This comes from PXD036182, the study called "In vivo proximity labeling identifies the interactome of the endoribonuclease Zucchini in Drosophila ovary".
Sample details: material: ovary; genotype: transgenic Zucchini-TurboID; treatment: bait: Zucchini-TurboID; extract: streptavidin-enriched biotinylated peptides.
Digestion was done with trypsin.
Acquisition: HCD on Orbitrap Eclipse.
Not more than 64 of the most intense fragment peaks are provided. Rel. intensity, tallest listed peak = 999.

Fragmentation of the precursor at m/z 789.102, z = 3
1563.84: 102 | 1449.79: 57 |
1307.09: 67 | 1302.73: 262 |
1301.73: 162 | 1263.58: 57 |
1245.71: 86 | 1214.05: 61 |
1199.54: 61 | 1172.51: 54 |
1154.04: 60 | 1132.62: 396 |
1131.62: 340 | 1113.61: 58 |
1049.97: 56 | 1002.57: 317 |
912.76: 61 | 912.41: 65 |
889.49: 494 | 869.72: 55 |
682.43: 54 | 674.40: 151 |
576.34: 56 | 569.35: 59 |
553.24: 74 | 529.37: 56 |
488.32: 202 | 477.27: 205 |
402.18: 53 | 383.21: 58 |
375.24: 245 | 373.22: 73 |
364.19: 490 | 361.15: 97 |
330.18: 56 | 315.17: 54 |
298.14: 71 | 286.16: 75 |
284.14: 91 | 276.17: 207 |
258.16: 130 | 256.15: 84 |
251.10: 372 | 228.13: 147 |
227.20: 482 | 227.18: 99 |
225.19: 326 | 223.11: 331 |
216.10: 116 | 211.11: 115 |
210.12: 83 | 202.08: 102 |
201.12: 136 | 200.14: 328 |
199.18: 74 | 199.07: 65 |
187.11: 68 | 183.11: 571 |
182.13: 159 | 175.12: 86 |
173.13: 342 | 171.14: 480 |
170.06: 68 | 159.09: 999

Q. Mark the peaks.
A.
mz,ion
175.12,y1
276.17,y2
375.24,y3
488.32,y4
674.40,y5
889.49,y7
1002.57,y8
1131.62,y9
1301.73,y11
251.10,b2
364.19,b3
477.27,b4
576.34,b5
1113.61,y9-H2O
223.11,a2
173.13,int. VT-CO
183.11,int. VT-H2O
199.18,int. IL-CO
201.12,int. VT
216.10,int. TN
227.18,int. IL
228.13,int. GGL
402.18,int. TNW
159.09,imm W
1132.62,y9 M+1

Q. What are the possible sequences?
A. SYILVGGLGGFGLELTNWLVTR 99%

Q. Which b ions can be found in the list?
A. b2, b3, b4 and b5.

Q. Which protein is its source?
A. Fatty acid synthase (FASN1, B7Z001), residues 1915 to 1936.

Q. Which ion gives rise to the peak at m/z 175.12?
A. m/z 175.12 represents y1, namely the last residue (R), charge 1+.

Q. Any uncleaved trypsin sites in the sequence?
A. Count: 0.